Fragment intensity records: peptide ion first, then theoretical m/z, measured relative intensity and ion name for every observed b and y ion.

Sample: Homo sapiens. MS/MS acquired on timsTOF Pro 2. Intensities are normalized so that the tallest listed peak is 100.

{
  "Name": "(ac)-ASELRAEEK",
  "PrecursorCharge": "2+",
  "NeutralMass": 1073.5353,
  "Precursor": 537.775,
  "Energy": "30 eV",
  "msms": [
  {"mz": 276.155, "intensity": 35, "label": "y2"},
  {"mz": 330.130, "intensity": 34, "label": "b3"},
  {"mz": 443.214, "intensity": 28, "label": "b4"},
  {"mz": 632.336, "intensity": 100, "label": "y5"},
  {"mz": 670.352, "intensity": 17, "label": "b6"},
  {"mz": 745.420, "intensity": 8, "label": "y6"},
  {"mz": 874.463, "intensity": 40, "label": "y7"}
]
}

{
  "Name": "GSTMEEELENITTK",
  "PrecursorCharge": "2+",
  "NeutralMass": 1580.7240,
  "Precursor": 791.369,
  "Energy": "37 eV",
  "msms": [
  {"mz": 246.108, "intensity": 35, "label": "b3"},
  {"mz": 248.160, "intensity": 48, "label": "y2"},
  {"mz": 349.208, "intensity": 100, "label": "y3"},
  {"mz": 377.149, "intensity": 19, "label": "b4"},
  {"mz": 462.292, "intensity": 34, "label": "y4"},
  {"mz": 506.192, "intensity": 35, "label": "b5"},
  {"mz": 576.335, "intensity": 39, "label": "y5"},
  {"mz": 635.234, "intensity": 32, "label": "b6"},
  {"mz": 705.378, "intensity": 53, "label": "y6"},
  {"mz": 764.277, "intensity": 58, "label": "b7"},
  {"mz": 818.462, "intensity": 73, "label": "y7"},
  {"mz": 877.361, "intensity": 40, "label": "b8"},
  {"mz": 947.504, "intensity": 88, "label": "y8"},
  {"mz": 1006.403, "intensity": 15, "label": "b9"},
  {"mz": 1076.547, "intensity": 50, "label": "y9"},
  {"mz": 1120.446, "intensity": 17, "label": "b10"},
  {"mz": 1205.590, "intensity": 18, "label": "y10"}
]
}

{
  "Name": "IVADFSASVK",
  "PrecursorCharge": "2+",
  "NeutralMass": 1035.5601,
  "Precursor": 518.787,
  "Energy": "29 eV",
  "msms": [
  {"mz": 213.160, "intensity": 10, "label": "b2"},
  {"mz": 246.181, "intensity": 2, "label": "y2"},
  {"mz": 284.197, "intensity": 6, "label": "b3"},
  {"mz": 333.213, "intensity": 20, "label": "y3"},
  {"mz": 399.224, "intensity": 6, "label": "b4"},
  {"mz": 404.250, "intensity": 15, "label": "y4"},
  {"mz": 491.282, "intensity": 23, "label": "y5"},
  {"mz": 638.351, "intensity": 20, "label": "y6"},
  {"mz": 753.378, "intensity": 42, "label": "y7"},
  {"mz": 824.415, "intensity": 100, "label": "y8"},
  {"mz": 923.483, "intensity": 20, "label": "y9"}
]
}

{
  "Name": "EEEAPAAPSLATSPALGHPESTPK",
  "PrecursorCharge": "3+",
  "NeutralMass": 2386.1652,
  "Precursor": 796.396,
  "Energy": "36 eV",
  "msms": [
  {"mz": 259.092, "intensity": 41, "label": "b2"},
  {"mz": 345.213, "intensity": 43, "label": "y3"},
  {"mz": 388.135, "intensity": 31, "label": "b3"},
  {"mz": 459.172, "intensity": 43, "label": "b4"},
  {"mz": 483.256, "intensity": 38, "label": "y9(2+)"},
  {"mz": 556.225, "intensity": 19, "label": "b5"},
  {"mz": 610.817, "intensity": 30, "label": "y12(2+)"},
  {"mz": 627.262, "intensity": 34, "label": "b6"},
  {"mz": 658.341, "intensity": 17, "label": "y6"},
  {"mz": 661.341, "intensity": 50, "label": "y13(2+)"},
  {"mz": 696.859, "intensity": 30, "label": "y14(2+)"},
  {"mz": 698.299, "intensity": 23, "label": "b7"},
  {"mz": 796.918, "intensity": 31, "label": "y16(2+)"},
  {"mz": 845.444, "intensity": 59, "label": "y17(2+)"},
  {"mz": 852.421, "intensity": 19, "label": "y8"},
  {"mz": 880.963, "intensity": 29, "label": "y18(2+)"},
  {"mz": 916.481, "intensity": 22, "label": "y19(2+)"},
  {"mz": 965.007, "intensity": 100, "label": "y20(2+)"},
  {"mz": 965.505, "intensity": 51, "label": "y9"},
  {"mz": 1000.526, "intensity": 45, "label": "y21(2+)"},
  {"mz": 1065.047, "intensity": 27, "label": "y22(2+)"},
  {"mz": 1133.595, "intensity": 16, "label": "y11"},
  {"mz": 1220.627, "intensity": 15, "label": "y12"},
  {"mz": 1321.675, "intensity": 15, "label": "y13"},
  {"mz": 1351.638, "intensity": 17, "label": "b14"}
]
}